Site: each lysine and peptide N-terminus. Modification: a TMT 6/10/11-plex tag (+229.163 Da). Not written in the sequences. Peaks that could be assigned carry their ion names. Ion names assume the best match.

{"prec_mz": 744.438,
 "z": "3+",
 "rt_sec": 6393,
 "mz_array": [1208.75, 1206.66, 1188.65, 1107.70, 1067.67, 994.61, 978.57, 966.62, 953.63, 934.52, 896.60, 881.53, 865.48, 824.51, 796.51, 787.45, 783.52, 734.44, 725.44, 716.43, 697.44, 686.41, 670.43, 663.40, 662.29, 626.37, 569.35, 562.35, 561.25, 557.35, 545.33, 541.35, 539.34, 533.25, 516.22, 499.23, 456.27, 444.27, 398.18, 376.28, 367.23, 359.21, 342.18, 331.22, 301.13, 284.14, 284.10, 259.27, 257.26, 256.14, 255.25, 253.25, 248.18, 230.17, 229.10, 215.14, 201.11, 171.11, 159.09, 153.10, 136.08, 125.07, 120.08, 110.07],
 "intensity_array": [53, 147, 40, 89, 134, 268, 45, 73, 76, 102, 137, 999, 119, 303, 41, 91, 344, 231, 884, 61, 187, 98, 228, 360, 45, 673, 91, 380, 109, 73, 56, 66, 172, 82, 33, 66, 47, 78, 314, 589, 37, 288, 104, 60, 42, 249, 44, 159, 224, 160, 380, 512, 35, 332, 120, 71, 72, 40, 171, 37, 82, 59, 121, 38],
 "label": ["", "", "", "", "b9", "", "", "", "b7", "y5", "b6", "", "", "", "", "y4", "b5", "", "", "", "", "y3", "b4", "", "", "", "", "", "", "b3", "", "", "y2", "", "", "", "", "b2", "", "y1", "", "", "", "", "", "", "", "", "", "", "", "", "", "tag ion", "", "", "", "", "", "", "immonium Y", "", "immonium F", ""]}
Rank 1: VDILLLGGGMVFTFYK
Conf.: 99%
PTMs: only the fixed ones | Theoretical neutral mass: 2230.2841 Da | Matched intensity: 23% | Measured neutral mass: 2230.292 Da | Order taken from the database: V1-D2, M10-V11
Likely co-fragmented peptide: EPIGVVGLITPWNYPMLMATWK, charge 4, m/z 744.41; its peaks: b2 456.27, y2 562.35, b3 569.35, b4 626.37, y3 663.40, b5 725.44, y4 734.44, b6 824.51, y5 865.48, b7 881.53, y6 978.57, b8 994.61, b9 1107.70, y8 1206.66, b10 1208.75

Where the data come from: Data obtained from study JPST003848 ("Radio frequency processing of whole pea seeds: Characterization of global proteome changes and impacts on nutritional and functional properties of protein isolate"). The biological source of the sample is Lathyrus oleraceus subsp. oleraceus. Sample conditions: material: seed protein isolate. Enzymatic digestion was performed using trypsin. Instrument: Q Exactive.